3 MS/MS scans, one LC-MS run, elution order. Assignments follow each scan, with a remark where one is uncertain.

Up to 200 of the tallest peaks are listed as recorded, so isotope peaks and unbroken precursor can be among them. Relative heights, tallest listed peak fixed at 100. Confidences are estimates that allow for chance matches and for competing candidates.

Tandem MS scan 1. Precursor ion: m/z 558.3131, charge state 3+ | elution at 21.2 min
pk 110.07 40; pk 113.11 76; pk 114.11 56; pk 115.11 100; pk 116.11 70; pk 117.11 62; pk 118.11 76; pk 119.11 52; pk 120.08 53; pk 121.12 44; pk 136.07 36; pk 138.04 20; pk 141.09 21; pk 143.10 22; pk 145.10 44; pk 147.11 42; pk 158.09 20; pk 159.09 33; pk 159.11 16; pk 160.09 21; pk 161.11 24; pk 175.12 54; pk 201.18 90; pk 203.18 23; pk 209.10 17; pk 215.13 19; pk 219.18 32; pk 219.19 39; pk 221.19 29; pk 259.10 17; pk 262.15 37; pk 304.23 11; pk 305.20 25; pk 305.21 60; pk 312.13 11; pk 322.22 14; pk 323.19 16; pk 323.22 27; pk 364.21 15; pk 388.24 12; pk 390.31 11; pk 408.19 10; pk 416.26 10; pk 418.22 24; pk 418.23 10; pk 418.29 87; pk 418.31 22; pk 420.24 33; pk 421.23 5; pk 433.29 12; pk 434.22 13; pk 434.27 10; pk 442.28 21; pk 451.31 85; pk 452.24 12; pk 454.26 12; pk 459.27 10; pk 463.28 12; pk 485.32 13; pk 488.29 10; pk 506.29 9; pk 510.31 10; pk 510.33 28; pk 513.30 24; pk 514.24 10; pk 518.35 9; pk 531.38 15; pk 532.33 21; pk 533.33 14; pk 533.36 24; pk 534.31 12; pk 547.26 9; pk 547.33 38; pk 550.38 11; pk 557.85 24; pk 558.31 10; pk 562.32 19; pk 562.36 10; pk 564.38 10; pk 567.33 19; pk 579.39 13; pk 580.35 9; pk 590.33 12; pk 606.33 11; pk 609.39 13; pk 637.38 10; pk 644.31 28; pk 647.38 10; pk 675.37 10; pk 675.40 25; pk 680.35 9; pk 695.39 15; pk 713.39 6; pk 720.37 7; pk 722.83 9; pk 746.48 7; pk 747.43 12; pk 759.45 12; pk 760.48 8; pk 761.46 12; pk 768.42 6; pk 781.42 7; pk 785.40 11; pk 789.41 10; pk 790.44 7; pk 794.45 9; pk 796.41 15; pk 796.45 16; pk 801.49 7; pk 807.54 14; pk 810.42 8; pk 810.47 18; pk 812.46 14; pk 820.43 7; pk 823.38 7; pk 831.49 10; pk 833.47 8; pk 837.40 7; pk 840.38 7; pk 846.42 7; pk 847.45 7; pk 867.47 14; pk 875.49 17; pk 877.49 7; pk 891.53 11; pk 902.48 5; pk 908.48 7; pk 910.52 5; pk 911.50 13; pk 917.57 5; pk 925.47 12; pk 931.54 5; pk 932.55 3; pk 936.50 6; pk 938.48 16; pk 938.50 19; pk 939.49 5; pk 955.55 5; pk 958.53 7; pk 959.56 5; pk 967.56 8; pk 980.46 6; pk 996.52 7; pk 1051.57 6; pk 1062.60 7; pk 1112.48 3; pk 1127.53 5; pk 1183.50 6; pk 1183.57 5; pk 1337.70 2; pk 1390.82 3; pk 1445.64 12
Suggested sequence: (itraq8)-LEQAETQLAHAR via the M+2 peak (confident)
Monoisotopic mass: 1669.9054 Da; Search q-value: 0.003; Neutral mass: 1671.917 Da (M+2 peak)
Interpreted peaks:
mz,ion
110.07,imm(H)
113.11,tag reporter
114.11,tag reporter
115.11,tag reporter
116.11,tag reporter
117.11,tag reporter
118.11,tag reporter
119.11,tag reporter
121.12,tag reporter
158.09,y1-NH3
175.12,y1
305.21,intact tag
390.31,a1
418.29,b1
547.33,b2
567.33,y5
647.38,a3
675.40,b3
695.39,y6
796.45,y7
875.49,b5
925.47,y8
996.52,y9

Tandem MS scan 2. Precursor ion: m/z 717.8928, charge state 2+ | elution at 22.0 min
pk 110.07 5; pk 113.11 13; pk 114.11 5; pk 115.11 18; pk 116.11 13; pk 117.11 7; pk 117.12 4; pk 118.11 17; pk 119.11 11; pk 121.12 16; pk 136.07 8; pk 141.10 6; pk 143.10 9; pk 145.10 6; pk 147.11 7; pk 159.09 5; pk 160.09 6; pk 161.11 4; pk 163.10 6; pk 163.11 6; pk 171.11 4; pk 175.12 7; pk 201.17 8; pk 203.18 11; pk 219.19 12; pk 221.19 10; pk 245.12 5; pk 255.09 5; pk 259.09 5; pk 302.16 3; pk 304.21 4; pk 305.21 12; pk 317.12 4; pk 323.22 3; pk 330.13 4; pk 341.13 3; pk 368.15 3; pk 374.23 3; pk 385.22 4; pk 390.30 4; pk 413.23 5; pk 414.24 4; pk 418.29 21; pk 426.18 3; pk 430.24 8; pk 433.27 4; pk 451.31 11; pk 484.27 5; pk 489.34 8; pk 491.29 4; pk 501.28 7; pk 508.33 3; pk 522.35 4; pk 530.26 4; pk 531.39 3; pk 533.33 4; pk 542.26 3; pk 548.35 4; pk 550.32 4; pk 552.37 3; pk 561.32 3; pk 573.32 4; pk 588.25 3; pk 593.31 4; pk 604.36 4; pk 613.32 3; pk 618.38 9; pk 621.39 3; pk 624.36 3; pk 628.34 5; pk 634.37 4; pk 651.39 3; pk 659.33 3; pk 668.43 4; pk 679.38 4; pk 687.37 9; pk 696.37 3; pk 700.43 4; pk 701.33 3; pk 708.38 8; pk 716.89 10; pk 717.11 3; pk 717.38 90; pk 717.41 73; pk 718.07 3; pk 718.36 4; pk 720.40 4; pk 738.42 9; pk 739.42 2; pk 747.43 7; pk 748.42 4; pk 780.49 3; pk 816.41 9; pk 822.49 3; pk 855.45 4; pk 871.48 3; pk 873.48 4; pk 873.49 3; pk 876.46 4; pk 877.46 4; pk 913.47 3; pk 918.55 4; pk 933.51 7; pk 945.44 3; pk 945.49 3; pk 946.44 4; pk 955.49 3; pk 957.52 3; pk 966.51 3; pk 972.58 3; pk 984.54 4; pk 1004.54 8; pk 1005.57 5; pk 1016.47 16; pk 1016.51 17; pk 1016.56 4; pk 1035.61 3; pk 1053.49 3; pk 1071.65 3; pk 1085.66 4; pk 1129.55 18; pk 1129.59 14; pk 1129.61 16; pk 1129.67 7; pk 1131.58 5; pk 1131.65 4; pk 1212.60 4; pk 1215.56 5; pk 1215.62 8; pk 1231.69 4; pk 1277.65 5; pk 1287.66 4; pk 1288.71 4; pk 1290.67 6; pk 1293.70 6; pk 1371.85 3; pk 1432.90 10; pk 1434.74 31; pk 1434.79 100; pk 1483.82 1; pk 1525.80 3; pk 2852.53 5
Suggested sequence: (itraq8)-IAEEWAPASR via the M+1 peak (confident)
Monoisotopic mass: 1432.7617 Da; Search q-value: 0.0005; Neutral mass: 1433.771 Da (M+1 peak)
Interpreted peaks:
mz,ion
113.11,tag reporter
114.11,tag reporter
115.11,tag reporter
116.11,tag reporter
117.11,tag reporter
117.12,tag reporter
118.11,tag reporter
119.11,tag reporter
121.12,tag reporter
159.09,imm(W)
175.12,y1
245.12,y2-NH3
390.30,a1
418.29,b1
430.24,y4
489.34,b2
501.28,y5
618.38,b3
687.37,y6
708.38,parent-H2O^2+
717.38,parent^2+
747.43,b4
816.41,y7
933.51,b5
945.44,y8
946.44,y8 isotope
1004.54,b6
1016.47,y9

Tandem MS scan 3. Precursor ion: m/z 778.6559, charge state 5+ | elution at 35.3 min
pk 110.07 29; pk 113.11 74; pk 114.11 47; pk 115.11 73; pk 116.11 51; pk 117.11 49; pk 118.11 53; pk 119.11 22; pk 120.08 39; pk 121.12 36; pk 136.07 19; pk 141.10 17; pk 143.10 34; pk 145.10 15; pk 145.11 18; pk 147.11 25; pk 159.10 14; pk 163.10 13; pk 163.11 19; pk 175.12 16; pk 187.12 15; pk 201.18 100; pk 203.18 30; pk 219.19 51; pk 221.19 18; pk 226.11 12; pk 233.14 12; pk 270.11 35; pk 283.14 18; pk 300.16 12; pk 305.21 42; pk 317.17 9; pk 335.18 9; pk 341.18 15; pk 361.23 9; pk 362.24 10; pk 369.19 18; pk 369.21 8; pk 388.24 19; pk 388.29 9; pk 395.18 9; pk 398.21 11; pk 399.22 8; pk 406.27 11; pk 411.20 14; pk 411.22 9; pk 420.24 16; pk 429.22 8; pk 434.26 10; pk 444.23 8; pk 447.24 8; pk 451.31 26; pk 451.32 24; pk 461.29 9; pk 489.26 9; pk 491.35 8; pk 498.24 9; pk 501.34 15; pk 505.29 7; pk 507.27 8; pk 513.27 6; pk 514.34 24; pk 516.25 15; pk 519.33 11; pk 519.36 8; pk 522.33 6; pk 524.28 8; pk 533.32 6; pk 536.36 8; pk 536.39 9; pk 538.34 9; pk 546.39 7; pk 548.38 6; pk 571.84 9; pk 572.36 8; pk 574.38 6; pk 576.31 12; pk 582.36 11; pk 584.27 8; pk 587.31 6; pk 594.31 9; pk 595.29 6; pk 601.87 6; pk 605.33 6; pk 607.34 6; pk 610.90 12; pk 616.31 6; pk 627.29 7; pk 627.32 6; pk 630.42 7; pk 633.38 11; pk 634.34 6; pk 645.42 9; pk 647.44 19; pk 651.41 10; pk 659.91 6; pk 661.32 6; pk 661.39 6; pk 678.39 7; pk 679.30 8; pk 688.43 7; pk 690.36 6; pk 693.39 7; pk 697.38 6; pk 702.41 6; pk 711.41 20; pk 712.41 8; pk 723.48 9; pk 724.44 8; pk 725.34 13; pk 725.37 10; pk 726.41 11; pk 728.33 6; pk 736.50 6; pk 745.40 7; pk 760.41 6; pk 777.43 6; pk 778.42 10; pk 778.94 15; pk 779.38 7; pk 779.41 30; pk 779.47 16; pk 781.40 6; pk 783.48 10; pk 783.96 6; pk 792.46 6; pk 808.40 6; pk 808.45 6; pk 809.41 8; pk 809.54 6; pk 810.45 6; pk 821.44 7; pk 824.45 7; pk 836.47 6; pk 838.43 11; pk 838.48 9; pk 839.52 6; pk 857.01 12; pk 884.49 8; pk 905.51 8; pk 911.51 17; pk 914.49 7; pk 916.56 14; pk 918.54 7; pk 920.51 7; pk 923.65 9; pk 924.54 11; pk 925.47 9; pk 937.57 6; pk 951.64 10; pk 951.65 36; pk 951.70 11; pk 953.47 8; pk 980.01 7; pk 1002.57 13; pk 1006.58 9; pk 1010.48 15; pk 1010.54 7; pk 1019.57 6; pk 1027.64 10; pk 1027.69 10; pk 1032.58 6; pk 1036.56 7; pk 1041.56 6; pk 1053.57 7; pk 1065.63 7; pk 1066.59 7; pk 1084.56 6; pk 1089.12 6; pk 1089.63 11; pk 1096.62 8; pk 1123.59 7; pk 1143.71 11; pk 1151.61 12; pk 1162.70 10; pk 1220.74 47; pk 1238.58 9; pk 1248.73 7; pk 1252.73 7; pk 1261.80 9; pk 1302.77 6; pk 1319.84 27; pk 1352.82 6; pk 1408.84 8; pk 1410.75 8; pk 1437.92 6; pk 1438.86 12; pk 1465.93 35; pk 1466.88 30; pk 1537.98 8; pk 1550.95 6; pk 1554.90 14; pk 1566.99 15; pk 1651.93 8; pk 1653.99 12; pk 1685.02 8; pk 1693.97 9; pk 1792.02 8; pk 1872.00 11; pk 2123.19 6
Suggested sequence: (itraq8)-TLK(itraq8)PGDVFVFPQGQLHFQVNSGK(itraq8)K(itraq8) via the M+1 peak (tentative) or (itraq8)-TLK(itraq8)PGDVFVFPQGQLHFQVN(deam)SGK(itraq8)K(itraq8) (doubtful) or (itraq8)-TLK(itraq8)PGDVFVFPQGQ(deam)LHFQVNSGK(itraq8)K(itraq8) (doubtful)
Neutral mass: 3888.243 Da (M+1 peak)
Interpreted peaks for the leading candidate:
mz,ion
110.07,imm(H)
113.11,tag reporter
114.11,tag reporter
115.11,tag reporter
116.11,tag reporter
117.11,tag reporter
118.11,tag reporter
119.11,tag reporter
121.12,tag reporter
406.27,b1
451.32,y1
491.35,a2
501.34,b2-H2O
514.34,y4^2+
601.87,b6-H2O^2+
651.41,b7-H2O^2+
783.48,b9^2+
857.01,b10^2+
923.65,a3
951.65,b3
1002.57,b22^3+
1027.69,y4
1220.74,b6
1302.77,b7-NH3
1319.84,b7
1466.88,b8
2123.19,b14

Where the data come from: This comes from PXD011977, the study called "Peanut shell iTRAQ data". The specimen is from Arachis hypogaea. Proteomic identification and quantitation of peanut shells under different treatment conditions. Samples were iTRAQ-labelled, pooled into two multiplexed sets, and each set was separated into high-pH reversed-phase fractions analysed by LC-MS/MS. Sample details: run type: fraction series; material: shell; extract: high-pH reversed-phase peptide fraction; itraq channels: mixed treatment conditions. Digest: trypsin. MS/MS acquired on TripleTOF 5600.